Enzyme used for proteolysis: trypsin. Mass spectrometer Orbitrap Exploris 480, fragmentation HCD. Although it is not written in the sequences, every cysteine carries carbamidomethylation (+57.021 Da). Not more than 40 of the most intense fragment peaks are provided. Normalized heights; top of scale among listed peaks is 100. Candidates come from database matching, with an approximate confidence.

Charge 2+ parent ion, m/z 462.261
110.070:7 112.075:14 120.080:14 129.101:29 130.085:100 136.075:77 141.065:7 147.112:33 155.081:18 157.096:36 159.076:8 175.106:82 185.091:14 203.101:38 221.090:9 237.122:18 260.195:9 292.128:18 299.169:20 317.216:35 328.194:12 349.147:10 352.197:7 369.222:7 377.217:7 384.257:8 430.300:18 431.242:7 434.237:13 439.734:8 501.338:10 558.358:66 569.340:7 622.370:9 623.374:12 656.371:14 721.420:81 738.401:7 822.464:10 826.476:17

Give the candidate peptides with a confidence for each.
TTYGAIGIK
Confidence: 0.99

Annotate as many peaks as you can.
ion	m/z
y1+ +K	147.112
y2+ +I	260.195
y3+ +G	317.216
y4+ +I	430.300
y5+ +A	501.338
y6+ +G	558.358
y7+ +Y	721.420
y8+ +T	822.464
b2+ +TT	203.101
y1-H2O+	129.101
y1-NH3+	130.085
b2-H2O+	185.091
a2+	175.106
internal YG	221.090
internal YGA	292.128
internal GAIG	299.169
imm. Y	136.075